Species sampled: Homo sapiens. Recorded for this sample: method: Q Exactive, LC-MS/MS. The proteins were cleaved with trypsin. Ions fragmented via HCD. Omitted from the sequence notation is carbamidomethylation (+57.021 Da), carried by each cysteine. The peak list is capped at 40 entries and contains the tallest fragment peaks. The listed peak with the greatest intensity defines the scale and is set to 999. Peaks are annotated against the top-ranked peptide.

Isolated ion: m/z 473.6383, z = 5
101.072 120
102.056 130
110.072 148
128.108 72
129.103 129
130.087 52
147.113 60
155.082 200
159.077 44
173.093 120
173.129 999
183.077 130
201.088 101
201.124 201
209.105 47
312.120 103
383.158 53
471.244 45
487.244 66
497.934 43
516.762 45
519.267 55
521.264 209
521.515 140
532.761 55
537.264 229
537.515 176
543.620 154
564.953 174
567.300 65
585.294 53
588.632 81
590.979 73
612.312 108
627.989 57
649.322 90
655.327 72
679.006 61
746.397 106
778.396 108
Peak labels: 147.113 y1, 778.396 y12^2+, 519.267 y12^3+, 564.953 y13^3+, 588.632 y14^3+, 612.312 y15^3+, 655.327 y16^3+, 679.006 y17^3+, 201.124 b2, 129.103 y1-H2O, 130.087 y1-NH3, 746.397 y12-CH4SO^2+, 173.129 a2, 159.077 internal GT, 173.093 internal EA-CO, 183.077 internal EA-H2O, 201.088 internal EA, 209.105 internal AH, 101.072 Q immonium, 102.056 E immonium, 110.072 H immonium
Hits: {"TVEAEAAHGTVTRHYRM[Oxidation]YQK": "90%"}
Mods: oxidation on M17
Formula: C101H158N32O32S
Cleavages seen: 8 of 19
From protein: Isocitrate dehydrogenase [NADP] cytoplasmic (IDH1, O75874)
Taxon: Homo sapiens
Residues whose order the peaks leave open: T1-V2, G9-Q19